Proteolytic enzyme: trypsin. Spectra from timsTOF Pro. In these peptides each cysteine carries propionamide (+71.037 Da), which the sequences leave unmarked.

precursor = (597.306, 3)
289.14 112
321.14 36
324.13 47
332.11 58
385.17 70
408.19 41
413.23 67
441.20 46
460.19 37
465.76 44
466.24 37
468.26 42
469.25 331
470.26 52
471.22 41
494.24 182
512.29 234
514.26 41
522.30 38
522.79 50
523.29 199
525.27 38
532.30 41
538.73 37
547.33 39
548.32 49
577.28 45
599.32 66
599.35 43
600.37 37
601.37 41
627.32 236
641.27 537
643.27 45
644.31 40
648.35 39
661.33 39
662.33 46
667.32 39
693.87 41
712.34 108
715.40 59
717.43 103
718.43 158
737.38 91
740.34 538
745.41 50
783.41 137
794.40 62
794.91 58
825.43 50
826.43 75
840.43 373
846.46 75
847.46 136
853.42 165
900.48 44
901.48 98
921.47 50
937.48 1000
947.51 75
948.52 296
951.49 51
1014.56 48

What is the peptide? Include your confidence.
DAHGLM(+15.99)VLPGGVDVHTR, 0.99

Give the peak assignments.
321.14 -> b6^2+, 324.13 -> b3, 413.23 -> y3, 466.24 -> a5, 469.25 -> y9^2+, 494.24 -> b5, 512.29 -> y4, 525.27 -> int. PGGVDV, 627.32 -> y5, 641.27 -> b6, 712.34 -> a7, 740.34 -> b7, 783.41 -> y7, 825.43 -> a8, 840.43 -> y8, 853.42 -> b8, 937.48 -> y9

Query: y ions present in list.
y3, y4, y5, y7, y8 and y9.

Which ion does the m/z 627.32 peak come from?
m/z 627.32 is identified as y5, representing the last 5 residues (DVHTR), charge 1+.

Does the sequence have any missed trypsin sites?
Count: 0.

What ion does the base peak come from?
You are looking at y9 at m/z 937.48, which corresponds to the last 9 residues (PGGVDVHTR), charge 1+.